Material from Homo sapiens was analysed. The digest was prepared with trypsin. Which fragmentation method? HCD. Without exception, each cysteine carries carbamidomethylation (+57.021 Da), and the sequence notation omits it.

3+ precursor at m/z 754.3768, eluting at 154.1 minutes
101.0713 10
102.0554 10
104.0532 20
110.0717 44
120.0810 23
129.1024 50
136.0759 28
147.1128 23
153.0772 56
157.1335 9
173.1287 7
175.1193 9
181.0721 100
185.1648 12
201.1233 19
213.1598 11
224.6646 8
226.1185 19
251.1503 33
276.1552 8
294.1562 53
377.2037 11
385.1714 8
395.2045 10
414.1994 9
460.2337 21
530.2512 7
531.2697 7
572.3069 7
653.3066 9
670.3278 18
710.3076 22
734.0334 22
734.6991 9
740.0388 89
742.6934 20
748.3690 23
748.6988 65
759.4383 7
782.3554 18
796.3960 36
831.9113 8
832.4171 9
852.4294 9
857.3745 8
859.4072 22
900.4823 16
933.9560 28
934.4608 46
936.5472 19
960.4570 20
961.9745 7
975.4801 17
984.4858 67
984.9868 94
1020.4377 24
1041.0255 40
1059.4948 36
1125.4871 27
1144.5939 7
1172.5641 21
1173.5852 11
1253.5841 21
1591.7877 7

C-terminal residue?
Residue: lysine (K).

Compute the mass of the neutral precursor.
The m/z less the proton mass (1.00728), all multiplied by 3, is 2260.109 Da.

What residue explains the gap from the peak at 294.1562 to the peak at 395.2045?
Taking the difference yields 101.0483, in agreement with threonine (T), residue mass 101.0477.

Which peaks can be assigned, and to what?
immonium Q	101.0713
immonium E	102.0554
immonium H	110.0717
immonium F	120.0810
y1-H2O	129.1024
y1	147.1128
a1	153.0772
b1	181.0721
int PQ	226.1185
y2	276.1552
b2	294.1562
y3	377.2037
b3	395.2045
b6	670.3278
precursor-H2O+++	748.3690
precursor-NH3+++	748.6988
y6	782.3554
y13++	796.3960
y14++	831.9113
y14++ isotope	832.4171
y16++	933.9560
y16++ isotope	934.4608
y17-H2O++	975.4801
y17++	984.4858
y17++ isotope	984.9868
y18++	1041.0255
y9	1125.4871
y10	1253.5841
y13	1591.7877

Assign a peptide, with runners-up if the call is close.
[+43.0058]-HLTGFAPQIKDEVFEETEK - 0.99